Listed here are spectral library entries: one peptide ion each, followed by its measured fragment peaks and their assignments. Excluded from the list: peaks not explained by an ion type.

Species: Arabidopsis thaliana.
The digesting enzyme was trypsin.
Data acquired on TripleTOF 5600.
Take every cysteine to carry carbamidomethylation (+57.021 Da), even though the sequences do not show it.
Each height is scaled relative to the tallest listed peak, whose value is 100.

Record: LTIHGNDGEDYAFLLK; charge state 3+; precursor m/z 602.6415
110.071   30 (Imm-H), 120.082   25 (Imm-F), 129.101   20 (y1-18), 130.085   16 (y1-17), 136.076   37 (Imm-Y),
147.113   15 (y1), 195.088   17 (int(HG)), 215.140   30 (b2), 219.113   15 (int(AF)), 251.103   60 (int(DY-28)),
260.198   33 (y2), 279.096   17 (int(DY)), 332.196   19 (int(AFL)), 350.134   32 (int(DYA)), 373.275   26 (y3),
469.222   16 (b9^2), 520.349   38 (y4), 591.386   81 (y5), 596.640   15 (precursor-18^3), 751.368   21 (b7),
754.456   66 (y6), 808.393   44 (b8), 869.477   100 (y7), 937.438   24 (b9), 1052.456   40 (b10)
Certainty: almost certain, 99%

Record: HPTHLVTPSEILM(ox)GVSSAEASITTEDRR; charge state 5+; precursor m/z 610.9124
175.116   12 (y1), 235.115   19 (b2), 314.133   15 (int(PSE)), 318.151   14 (b3-18), 331.217   24 (y2),
336.169   10 (b3), 352.196   12 (int(THL)), 384.709   10 (b7-18^2), 455.219   10 (b4-18), 473.227   16 (b4),
524.770   8 (y9^2), 541.277   24 (b10-18^2), 548.317   11 (int(PTHLV)), 550.280   43 (b10^2), 586.307   17 (b5),
606.827   39 (b11^2), 668.328   17 (y12^2), 685.378   29 (b6), 711.843   100 (y13^2), 761.375   15 (y14^2),
768.422   27 (b7-18), 786.433   27 (b7), 789.891   57 (y15^2), 831.410   30 (y16-64^2), 863.411   39 (y16^2),
960.477   12 (y8-17), 1031.505   10 (y9-17), 1099.567   39 (b10), 1212.661   12 (b11), 1529.806   10 (b14)
Certainty: almost certain, 99%

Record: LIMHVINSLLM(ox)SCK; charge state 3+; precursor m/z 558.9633
110.070   30 (Imm-H), 241.115   11 (int(MH-28)), 269.105   41 (int(MH)), 307.144   52 (y2), 382.190   20 (int(IMH)),
394.174   58 (y3), 495.271   24 (b4), 541.210   69 (y4), 590.302   36 (y5-64), 594.347   33 (b5),
654.292   100 (y5), 724.870   24 (y12^2), 821.482   23 (b7), 890.490   19 (b8-18), 968.466   15 (y8),
1021.593   20 (b9)
Certainty: almost certain, 99%